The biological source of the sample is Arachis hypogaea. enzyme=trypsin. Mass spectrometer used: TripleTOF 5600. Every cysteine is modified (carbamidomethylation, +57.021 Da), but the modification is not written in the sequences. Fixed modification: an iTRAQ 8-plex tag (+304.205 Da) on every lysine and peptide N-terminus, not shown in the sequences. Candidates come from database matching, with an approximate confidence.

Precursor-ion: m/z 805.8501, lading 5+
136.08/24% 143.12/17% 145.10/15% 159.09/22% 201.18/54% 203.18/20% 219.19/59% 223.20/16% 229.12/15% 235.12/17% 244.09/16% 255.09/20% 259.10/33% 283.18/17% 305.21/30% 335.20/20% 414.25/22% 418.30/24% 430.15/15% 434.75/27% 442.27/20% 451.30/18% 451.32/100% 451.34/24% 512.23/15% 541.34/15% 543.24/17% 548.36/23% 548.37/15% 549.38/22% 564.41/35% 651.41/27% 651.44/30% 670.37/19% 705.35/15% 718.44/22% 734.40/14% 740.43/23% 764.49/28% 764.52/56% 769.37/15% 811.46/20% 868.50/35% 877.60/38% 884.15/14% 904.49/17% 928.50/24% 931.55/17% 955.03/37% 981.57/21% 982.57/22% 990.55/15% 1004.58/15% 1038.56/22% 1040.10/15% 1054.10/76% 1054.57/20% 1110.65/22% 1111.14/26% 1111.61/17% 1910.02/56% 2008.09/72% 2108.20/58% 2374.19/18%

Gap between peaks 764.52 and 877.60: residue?
Gap of 113.08 observed, consistent with residue mass 113.08 for leucine or isoleucine (L/I).

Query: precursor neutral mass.
First m/z − 1.00728, then × 5: 4024.214 Da.

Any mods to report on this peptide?
None.

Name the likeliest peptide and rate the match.
1. HVQAAGIVPGLREEFVVIGENEVDDGLILSLK (99%)

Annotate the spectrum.
y1 451.32
y2 564.41
y3 651.44
y4 764.52
y5 877.60
b1 442.27
b2 541.34
b3^2 335.20
b4 740.43
b5 811.46
b6 868.50
b6^2 434.75
b7 981.57
b15^2 955.03
b16^2 1004.58
b17^2 1054.10
b18^2 1110.65
intact tag 305.21
b7 isotope 982.57

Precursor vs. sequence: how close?
Against the calculated m/z of 805.8564, the error is -7.9 ppm.